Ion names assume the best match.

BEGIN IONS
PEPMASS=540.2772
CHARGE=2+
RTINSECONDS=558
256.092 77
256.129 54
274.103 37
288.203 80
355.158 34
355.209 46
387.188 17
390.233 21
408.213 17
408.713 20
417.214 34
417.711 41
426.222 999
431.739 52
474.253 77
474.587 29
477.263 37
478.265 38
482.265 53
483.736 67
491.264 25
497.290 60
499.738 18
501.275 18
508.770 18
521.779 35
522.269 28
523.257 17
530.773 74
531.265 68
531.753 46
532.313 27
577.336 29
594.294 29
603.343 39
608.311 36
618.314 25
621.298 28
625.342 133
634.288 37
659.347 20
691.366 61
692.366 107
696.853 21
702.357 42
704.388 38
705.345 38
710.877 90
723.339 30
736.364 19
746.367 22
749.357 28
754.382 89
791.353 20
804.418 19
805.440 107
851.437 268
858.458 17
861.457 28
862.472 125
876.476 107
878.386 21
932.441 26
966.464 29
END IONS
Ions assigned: 355.209 -> y3, 625.342 -> y6, 754.382 -> y7, 851.437 -> y8, 426.222 -> y8++, 966.464 -> y9, 483.736 -> y9++, 608.311 -> y6-NH3, 417.214 -> y8-H2O++, 417.711 -> y8-NH3++
Suggested sequence: LDPEQAAHAK
Reliability: 99%
Molecular formula: C46H74N14O16 | Theoretical neutral mass: 1078.5407 Da | Precursor mass error: -0.8 ppm | Explained intensity: 44% | Bond coverage: 5 of 9 | Protein match: Encapsulin nanocompartment cargo protein EncC (encC, Q1D3Y8) | Residues the ladder does not order: Q5-A7, H8-K10
Likely co-fragmented peptide: DTGLDVSKDK, charge 2, m/z 539.27; its peaks: 274.103 -> b3, 387.188 -> b4, 390.233 -> y3, 691.366 -> y6

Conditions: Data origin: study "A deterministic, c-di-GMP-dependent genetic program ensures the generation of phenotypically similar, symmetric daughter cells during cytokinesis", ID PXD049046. The sample comes from Myxococcus xanthus. Sample conditions: material: cells; treatment: biotin 100 µM and cephalexin 35 µg/ml; time: 4 h; medium: 1% CTT liquid medium; extract: streptavidin enrichment of biotinylated proteins, on-bead tryptic digest. For digestion, trypsin was used. The instrument in this experiment was Orbitrap Exploris 480; ions were fragmented by HCD.